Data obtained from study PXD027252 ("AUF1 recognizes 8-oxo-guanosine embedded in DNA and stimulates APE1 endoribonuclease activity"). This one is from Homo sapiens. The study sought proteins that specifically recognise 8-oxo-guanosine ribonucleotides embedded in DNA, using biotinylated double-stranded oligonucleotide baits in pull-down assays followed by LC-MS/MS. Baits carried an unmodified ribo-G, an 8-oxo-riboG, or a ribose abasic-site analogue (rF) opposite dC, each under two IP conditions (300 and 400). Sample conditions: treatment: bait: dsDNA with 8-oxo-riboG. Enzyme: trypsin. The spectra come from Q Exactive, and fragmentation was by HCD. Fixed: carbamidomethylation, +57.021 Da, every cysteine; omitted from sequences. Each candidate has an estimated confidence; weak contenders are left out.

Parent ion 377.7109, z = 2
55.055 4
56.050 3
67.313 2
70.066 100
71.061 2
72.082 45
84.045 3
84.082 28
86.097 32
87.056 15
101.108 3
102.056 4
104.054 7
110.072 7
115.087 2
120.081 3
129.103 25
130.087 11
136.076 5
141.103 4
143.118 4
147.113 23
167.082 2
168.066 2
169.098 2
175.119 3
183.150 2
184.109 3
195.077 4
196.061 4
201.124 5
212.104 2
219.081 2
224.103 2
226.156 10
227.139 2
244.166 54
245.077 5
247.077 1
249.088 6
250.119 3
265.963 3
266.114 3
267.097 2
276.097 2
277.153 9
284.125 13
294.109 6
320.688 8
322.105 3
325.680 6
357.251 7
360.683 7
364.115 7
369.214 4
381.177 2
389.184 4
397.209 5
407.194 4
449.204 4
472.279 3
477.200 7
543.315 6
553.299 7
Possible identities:
- NPADLPK (0.99)
PTMs: none; Formula: C33H55N9O11; Precursor error: +6.8 ppm; Intensity explained: 64%; Cleavages seen: 6 of 6; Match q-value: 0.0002; Order not shown by the fragments: none
Peak annotations: 70.07 -> imm. P, 84.08 -> imm. K-NH3, 86.10 -> imm. L/I, 87.06 -> a1, 101.11 -> imm. K, 129.10 -> y1-H2O, 130.09 -> y1-NH3, 141.10 -> int. PA-CO, 147.11 -> y1, 169.10 -> int. PA, 184.11 -> a2, 195.08 -> b2-NH3, 212.10 -> b2, 226.16 -> y2-H2O, 227.14 -> y2-NH3, 244.17 -> y2, 266.11 -> b3-NH3, 284.13 -> int. PAD, 320.69 -> y6 2+, 357.25 -> y3, 397.21 -> int. PADL, 472.28 -> y4, 543.32 -> y5